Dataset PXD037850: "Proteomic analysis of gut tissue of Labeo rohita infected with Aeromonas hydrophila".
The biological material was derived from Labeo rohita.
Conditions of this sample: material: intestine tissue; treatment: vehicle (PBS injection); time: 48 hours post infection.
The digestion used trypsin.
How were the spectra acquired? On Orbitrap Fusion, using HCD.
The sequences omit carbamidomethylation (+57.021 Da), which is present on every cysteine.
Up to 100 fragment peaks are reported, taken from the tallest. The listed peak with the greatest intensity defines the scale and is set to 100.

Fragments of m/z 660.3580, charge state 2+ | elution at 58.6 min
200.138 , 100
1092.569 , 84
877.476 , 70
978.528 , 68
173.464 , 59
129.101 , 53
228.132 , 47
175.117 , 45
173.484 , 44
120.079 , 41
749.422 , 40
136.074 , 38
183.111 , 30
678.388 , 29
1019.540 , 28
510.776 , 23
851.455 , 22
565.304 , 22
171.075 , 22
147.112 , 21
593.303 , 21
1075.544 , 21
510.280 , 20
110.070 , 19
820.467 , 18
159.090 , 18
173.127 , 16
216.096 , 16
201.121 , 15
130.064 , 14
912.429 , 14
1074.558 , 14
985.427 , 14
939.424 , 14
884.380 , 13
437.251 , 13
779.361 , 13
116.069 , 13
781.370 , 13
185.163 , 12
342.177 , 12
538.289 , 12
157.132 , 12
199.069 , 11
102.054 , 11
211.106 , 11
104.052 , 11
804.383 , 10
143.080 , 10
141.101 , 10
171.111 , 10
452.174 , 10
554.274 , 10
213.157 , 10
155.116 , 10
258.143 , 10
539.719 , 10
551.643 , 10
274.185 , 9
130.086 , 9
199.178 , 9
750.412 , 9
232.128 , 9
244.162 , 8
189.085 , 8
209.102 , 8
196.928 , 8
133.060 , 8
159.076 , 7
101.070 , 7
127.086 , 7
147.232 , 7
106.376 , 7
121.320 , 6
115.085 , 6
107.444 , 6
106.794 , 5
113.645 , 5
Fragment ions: 175.117 y1+ +R, 274.185 y2+ +V, 437.251 y3+ +Y, 565.304 y4+ +Q, 678.388 y5+ +L, 749.422 y6+ +A, 820.467 y7+ +A, 877.476 y8+ +G, 978.528 y9+ +T, 1092.569 y10+ +N, 228.132 b2+ +NL, 342.177 b3+ +N, 1074.558 y10-H2O+, 1075.544 y10-NH3+, 211.106 b2-NH3+, 200.138 a2+, 115.085 int(AA-CO), 143.080 int(AA), 159.076 int(TG), 216.096 int(NT), 101.070 Q immonium, 136.074 Y immonium
Proposed peptides:
  NLNTGAALQYVR (prob. 0.99)
Molecular formula: C57H94N18O18
Theoretical neutral mass: 1318.6993 Da
Intensity explained: 45%
Bonds covered: 10 of 11
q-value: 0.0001
Protein match: Collagen alpha-3(VI) chain-like protein (ROHU_018803, A0A498NB91)
Residues: 1021-1032
Protein's organism: Labeo rohita